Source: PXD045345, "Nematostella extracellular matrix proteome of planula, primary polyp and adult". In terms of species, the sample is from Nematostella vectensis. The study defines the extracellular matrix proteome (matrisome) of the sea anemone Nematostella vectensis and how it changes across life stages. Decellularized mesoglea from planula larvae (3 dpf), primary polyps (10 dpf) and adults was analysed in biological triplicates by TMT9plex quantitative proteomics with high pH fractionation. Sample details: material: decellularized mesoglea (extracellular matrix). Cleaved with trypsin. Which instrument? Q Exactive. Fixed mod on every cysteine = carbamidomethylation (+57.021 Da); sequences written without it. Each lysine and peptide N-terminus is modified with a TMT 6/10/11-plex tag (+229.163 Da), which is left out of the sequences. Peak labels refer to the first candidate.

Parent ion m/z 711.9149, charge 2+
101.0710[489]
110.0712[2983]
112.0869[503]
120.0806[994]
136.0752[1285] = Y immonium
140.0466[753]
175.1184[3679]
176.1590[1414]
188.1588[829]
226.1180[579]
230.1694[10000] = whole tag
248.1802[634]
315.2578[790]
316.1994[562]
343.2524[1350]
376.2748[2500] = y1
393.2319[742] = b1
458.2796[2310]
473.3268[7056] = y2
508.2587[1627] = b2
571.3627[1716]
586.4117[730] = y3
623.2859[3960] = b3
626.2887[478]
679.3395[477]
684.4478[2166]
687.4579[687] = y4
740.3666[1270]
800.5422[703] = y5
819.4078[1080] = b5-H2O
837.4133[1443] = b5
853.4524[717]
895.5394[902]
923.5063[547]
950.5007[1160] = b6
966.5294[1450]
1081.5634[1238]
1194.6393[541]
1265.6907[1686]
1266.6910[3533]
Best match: YDDITLPK
How sure: 0.99
Modifications: only the fixed ones | Molecular formula: C60[13C]8H109N11[15N]2O19 | Precursor mass error: -1.4 ppm | Cleavages seen: 7 of 7 | Measured neutral mass: 1421.815 Da